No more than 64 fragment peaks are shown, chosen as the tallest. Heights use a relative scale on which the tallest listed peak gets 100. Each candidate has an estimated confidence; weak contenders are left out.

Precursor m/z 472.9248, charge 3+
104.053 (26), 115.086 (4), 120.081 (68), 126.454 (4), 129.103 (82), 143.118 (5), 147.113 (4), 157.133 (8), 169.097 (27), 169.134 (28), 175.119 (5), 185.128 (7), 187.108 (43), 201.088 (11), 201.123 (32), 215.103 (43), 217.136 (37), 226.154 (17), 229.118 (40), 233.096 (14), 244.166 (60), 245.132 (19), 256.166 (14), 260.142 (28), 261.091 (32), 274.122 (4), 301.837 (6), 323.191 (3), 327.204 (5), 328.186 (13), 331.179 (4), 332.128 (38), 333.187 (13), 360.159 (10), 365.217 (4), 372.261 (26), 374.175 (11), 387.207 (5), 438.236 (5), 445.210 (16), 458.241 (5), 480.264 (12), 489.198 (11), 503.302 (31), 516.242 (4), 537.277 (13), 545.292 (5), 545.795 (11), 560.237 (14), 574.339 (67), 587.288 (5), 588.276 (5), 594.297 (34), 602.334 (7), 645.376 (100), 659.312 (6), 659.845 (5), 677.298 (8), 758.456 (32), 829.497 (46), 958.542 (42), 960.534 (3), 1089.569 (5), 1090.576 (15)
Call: VDLMEALAAMKPK
Estimated confidence: very strong
Modifications: none
Error: +0.7 ppm
Cleavages seen: 11 of 12
Protein's organism: Sordaria macrospora
Order not shown by the fragments: V1-D2
What each peak is:
104.053 26 immonium M
115.086 4 ?
120.081 68 ?
126.454 4 ?
129.103 82 y1-H2O
143.118 5 ?
147.113 4 y1
157.133 8 internal-AL-CO
169.097 27 ?
169.134 28 ?
175.119 5 ?
185.128 7 internal-AL
187.108 43 a2
201.088 11 internal-EA
201.123 32 internal-DL-CO
215.103 43 b2
217.136 37 internal-LM-CO
226.154 17 y2-H2O
229.118 40 internal-DL
233.096 14 internal-ME-CO
244.166 60 y2
245.132 19 internal-LM
256.166 14 internal-ALA
260.142 28 internal-MK
261.091 32 internal-ME
274.122 4 internal-AAM
301.837 6 ?
323.191 3 y6++
327.204 5 internal-ALAA
328.186 13 b3
331.179 4 internal-AMK
332.128 38 internal-MEA
333.187 13 ?
360.159 10 internal-DLM
365.217 4 ?
372.261 26 y3
374.175 11 internal-LME
387.207 5 internal-LAAM
438.236 5 ?
445.210 16 internal-LMEA
458.241 5 ?
480.264 12 ?
489.198 11 internal-DLME
503.302 31 y4
516.242 4 ?
537.277 13 ?
545.292 5 y10++
545.795 11 ?
560.237 14 ?
574.339 67 y5
587.288 5 ?
588.276 5 b5
594.297 34 ?
602.334 7 ?
645.376 100 y6
659.312 6 b6
659.845 5 ?
677.298 8 ?
758.456 32 y7
829.497 46 y8
958.542 42 y9
960.534 3 ?
1089.569 5 ?
1090.576 15 ?

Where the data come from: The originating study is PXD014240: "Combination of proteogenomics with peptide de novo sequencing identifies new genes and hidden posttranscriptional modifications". The specimen is from Sordaria macrospora. Peptides were generated by digestion with trypsin.